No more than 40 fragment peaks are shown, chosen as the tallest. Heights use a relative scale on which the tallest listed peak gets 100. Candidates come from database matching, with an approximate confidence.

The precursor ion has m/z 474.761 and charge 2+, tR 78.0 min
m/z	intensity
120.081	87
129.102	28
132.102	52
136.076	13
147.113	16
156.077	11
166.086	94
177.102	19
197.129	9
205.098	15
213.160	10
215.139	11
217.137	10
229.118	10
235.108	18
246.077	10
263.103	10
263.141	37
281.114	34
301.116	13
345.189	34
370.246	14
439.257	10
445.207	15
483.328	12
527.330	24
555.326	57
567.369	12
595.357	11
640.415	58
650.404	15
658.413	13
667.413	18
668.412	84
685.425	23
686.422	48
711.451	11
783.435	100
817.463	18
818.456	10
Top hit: STRPLLDF
How sure: 0.90
PTMs: none
Elemental formula: C43H69N11O13
Monoisotopic mass: 947.5076 Da
Explained intensity: 56%
Bond coverage: 4 of 7
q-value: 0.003
Species: Homo sapiens
Specificity: one end was not made by the enzyme
Stretches of unproven order: S1-R3, P4-L5
Explained peaks: 166.086 y1 | 281.114 y2 | 345.189 b3 | 555.326 b5 | 668.412 b6 | 783.435 b7 | 263.103 y2-H2O | 650.404 b6-H2O | 527.330 a5 | 640.415 a6 | 229.118 int(LD) | 439.257 int(PLLD) | 120.081 immonium F

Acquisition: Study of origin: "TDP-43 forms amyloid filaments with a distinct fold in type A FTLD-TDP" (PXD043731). The sample was prepared from Homo sapiens. Peptides were produced with chymotrypsin as the protease. Setup: Orbitrap Eclipse, HCD.